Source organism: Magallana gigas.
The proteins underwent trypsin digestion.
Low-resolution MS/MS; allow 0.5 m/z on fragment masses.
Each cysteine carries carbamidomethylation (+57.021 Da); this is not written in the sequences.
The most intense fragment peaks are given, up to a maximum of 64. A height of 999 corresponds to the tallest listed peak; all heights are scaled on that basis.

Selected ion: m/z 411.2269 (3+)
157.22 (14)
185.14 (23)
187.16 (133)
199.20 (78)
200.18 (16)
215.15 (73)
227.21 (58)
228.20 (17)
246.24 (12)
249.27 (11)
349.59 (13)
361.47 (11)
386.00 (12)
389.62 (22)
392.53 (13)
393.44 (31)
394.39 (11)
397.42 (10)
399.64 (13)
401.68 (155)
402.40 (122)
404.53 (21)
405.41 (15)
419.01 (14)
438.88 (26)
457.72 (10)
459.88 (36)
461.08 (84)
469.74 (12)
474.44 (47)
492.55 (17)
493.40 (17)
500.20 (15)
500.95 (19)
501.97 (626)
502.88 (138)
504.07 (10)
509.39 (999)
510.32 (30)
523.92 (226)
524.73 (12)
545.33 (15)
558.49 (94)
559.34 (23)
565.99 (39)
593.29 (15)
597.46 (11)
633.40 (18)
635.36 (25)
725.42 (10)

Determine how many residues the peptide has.
Number of residues: 10.

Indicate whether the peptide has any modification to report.
No, none.

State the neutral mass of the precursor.
The expression (m/z − 1.00728) × 3 evaluates to 1230.659 Da.

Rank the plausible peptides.
TLYEQSLHIK - 99%

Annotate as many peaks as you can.
a2 (187.16), y3^2 (199.20), b2 (215.15), y8^2 (509.39), y9^2 (565.99), b5 (635.36)